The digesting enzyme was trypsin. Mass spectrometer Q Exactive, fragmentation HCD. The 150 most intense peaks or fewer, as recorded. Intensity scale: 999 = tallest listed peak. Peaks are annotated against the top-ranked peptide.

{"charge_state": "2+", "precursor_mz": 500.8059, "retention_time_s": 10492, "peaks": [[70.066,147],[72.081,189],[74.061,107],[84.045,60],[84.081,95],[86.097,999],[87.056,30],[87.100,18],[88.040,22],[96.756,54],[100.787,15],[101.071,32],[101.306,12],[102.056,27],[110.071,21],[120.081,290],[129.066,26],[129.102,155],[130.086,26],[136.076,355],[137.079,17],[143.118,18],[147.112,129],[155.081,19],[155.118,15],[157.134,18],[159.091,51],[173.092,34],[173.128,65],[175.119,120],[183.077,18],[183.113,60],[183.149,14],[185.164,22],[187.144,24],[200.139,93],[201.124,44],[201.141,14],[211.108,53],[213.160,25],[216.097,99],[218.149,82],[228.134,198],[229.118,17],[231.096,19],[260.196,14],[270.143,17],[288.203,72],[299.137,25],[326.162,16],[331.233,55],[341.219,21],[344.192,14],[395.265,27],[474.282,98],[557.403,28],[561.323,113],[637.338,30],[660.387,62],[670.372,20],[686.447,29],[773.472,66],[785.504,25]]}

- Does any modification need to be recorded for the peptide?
  No, none to report.

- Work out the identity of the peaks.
  y(1) +K 147.11, y(2) +A 218.15, y(3) +I 331.23, y(5) +TE 561.32, y(6) +V 660.39, y(7) +L 773.47, b(2) +IN 228.13, b(3) +L 341.22, b(6) +VTE 670.37, y(1)-H2O 129.10, y(1)-NH3 130.09, y(2)-NH3 201.12, b(2)-NH3 211.11, a(2) 200.14, internal-LV-CO 185.16, internal-LV 213.16, internal-TE 231.10, imm V 72.08, imm T 74.06, imm E-H2O 84.05, imm K-NH3 84.08, imm L/I 86.10, imm N 87.06, imm E 102.06, imm L/I isotope 87.10, a(2) isotope 201.14

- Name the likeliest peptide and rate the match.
  INLVTEIAK [0.99]

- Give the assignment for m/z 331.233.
  Ion y(3) is the peak at m/z 331.233: the last 3 residues (IAK), charge 1+.

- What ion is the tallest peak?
  You are looking at imm L/I at m/z 86.097, which corresponds to the immonium ion of leucine or isoleucine.

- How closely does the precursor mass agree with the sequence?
  The calculated value is m/z 500.8055, and the resulting error is +0.8 ppm.